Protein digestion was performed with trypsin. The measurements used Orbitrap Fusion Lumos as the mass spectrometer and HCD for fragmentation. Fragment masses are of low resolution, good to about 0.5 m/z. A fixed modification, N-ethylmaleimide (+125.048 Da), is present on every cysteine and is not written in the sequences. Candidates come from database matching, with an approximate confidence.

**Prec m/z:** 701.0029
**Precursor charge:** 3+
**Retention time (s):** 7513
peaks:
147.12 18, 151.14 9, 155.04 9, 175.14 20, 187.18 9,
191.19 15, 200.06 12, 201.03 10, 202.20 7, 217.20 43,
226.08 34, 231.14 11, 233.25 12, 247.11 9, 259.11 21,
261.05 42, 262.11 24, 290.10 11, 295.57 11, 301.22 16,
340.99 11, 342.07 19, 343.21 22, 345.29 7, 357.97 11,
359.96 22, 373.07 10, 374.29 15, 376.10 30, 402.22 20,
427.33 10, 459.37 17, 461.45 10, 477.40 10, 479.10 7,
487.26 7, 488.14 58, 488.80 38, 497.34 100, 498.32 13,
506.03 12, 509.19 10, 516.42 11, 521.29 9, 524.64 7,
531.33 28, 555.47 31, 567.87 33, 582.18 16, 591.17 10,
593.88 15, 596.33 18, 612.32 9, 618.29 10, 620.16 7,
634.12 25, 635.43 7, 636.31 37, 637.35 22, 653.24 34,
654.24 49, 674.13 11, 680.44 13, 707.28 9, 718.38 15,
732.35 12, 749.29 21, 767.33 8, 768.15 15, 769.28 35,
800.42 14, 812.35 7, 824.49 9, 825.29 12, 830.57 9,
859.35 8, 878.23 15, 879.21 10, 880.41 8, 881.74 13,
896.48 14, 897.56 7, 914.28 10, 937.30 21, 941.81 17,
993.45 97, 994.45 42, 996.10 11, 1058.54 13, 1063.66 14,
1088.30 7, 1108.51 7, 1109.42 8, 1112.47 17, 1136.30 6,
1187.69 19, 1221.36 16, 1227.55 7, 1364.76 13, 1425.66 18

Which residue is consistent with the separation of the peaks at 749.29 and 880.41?
The difference is 131.12, which corresponds to methionine (M), residue mass 131.04.

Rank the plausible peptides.
1) FDLIFLMLDPQDEAYDR (confidence 98%)

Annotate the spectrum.
497.34 b8(2+) or y8(2+), 993.45 b8 or y8, 488.14 b8-H2O(2+) or y8-H2O(2+), 636.31 b5, 653.24 y5, 376.10 b3, 749.29 b6, 175.14 y1, 768.15 y6, 825.29 b14(2+), 290.10 y2, 618.29 b5-H2O, 880.41 b7, 1108.51 b9